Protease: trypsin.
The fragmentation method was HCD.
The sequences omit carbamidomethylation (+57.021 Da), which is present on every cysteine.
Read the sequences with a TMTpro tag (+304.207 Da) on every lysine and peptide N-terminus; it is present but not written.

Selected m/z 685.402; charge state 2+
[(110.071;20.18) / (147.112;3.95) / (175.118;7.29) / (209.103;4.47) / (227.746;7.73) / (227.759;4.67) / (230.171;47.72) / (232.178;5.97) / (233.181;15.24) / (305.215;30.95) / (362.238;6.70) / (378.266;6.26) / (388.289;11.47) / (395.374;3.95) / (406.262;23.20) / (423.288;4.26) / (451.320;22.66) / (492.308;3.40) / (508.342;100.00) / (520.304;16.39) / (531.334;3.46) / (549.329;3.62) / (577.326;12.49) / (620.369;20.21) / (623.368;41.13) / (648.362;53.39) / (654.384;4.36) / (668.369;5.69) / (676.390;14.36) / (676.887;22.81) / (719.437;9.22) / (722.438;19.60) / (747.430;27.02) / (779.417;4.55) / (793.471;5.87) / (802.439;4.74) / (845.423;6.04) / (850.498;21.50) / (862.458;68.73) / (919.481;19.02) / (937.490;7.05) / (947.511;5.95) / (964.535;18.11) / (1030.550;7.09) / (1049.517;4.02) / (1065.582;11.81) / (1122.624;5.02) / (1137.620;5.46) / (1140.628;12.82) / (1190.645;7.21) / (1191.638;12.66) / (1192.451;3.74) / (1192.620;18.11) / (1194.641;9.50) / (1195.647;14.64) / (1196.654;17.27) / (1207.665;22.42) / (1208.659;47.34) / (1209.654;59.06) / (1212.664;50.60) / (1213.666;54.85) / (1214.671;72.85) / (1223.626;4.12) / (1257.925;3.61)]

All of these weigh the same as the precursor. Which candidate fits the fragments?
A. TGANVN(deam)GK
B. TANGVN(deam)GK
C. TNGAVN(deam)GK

Choose C, TNGAVN(deam)GK. The counts of b and y ions that match are 10 for A, 10 for B and 14 for C.

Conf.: 0.99
Peak assignments: y1 +K at 451.320, y2 +G at 508.342, y3 +N(deam) at 623.368, y4 +V at 722.438, y5 +A at 793.471, y6 +G at 850.498, y7 +N at 964.535, b1 +T at 406.262, b2 +N at 520.304, b3 +G at 577.326, b4 +A at 648.362, b5 +V at 747.430, b6 +N(deam) at 862.458, b7 +G at 919.481, y7-NH3 at 947.511, a1 at 378.266, a2 at 492.308, a3 at 549.329, a4 at 620.369, a5 at 719.437, prec-H2O²⁺ at 676.390, prec-NH3²⁺ at 676.887, whole tag at 305.215